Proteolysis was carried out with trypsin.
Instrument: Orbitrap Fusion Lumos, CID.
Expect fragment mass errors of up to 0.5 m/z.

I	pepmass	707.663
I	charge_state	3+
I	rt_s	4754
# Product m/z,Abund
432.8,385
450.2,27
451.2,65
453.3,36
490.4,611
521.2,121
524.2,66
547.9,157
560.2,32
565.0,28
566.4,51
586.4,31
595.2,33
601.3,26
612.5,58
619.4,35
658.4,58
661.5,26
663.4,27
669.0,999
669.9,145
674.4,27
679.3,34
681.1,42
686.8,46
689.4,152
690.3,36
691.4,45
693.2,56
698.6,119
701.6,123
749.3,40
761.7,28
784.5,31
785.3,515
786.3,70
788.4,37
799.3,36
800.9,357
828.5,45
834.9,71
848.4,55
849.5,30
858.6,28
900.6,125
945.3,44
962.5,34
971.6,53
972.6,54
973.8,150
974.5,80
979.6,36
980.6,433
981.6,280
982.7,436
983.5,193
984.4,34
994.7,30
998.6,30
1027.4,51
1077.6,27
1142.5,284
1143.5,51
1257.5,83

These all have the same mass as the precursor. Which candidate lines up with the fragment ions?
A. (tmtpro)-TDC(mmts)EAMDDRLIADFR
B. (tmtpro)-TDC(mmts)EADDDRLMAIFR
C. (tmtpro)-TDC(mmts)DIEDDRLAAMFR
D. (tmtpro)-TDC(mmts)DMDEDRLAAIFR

(tmtpro)-TDC(mmts)DIEDDRLAAMFR, labeled C. Compare the matched b and y ions: 8 for A, 9 for B, 21 for C and 9 for D.

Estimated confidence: 99%
Identified fragments:
  432.8 y7++
  453.3 y3+
  490.4 y8++
  521.2 b2+
  524.2 y4+
  547.9 y9++
  595.2 y5+
  669.0 y11++
  698.6 b9-H2O++ or b9-NH3++
  701.6 precursor-H2O+++
  785.3 b4+
  786.3 b4+ iso1
  799.3 b11++
  800.9 y13++
  834.9 b12++
  900.6 b13++
  973.8 b14++
  979.6 y8+
  1027.4 b6+
  1142.5 b7+
  1143.5 b7+ iso1
  1257.5 b8+